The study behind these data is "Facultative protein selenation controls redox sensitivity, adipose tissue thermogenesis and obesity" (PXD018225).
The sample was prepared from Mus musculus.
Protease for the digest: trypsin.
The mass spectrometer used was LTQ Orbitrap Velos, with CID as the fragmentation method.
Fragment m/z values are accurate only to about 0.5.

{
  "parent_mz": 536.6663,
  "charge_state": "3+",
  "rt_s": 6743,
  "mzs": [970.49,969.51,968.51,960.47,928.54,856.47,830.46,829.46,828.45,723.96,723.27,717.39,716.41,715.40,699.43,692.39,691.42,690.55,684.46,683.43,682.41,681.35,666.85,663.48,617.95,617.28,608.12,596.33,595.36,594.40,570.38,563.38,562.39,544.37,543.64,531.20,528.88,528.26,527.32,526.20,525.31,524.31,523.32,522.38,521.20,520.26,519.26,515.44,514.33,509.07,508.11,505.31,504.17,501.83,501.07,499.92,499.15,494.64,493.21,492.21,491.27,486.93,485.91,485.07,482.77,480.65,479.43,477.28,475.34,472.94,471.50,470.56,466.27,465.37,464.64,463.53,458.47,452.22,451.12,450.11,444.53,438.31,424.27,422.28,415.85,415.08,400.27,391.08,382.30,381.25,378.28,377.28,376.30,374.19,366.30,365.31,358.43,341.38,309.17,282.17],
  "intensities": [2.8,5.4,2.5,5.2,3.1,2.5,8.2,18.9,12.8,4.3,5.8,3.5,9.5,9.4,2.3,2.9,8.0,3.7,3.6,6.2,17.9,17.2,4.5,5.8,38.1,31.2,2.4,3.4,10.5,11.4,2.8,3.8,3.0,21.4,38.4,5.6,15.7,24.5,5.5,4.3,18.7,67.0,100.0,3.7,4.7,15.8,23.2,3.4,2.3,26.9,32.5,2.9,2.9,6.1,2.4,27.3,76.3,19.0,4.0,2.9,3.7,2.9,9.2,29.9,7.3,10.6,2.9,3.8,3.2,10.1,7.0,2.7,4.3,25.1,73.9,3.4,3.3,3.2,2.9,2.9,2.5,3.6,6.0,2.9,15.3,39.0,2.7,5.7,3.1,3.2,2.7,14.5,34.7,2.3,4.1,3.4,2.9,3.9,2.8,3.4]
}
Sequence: [TMT6plex]-DLSGLLVSAFK[TMT6plex] [0.99]
PTMs: a TMT 6/10/11-plex tag on the N-terminus and a TMT 6/10/11-plex tag on K11
Chemical formula: C69[13C]8H128N14[15N]2O20
Cleavages seen: 6 of 10
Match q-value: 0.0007
Observed mass: 1606.977 Da
Order taken from the database: D1-L5
Annotation: y1 = 376.30, b6++ = 415.08, b7++ = 464.64, b8++ = 508.11, y2 = 523.32, b9++ = 543.64, y3 = 594.40, b10++ = 617.28, y4 = 681.35, b5 = 715.40, b6 = 828.45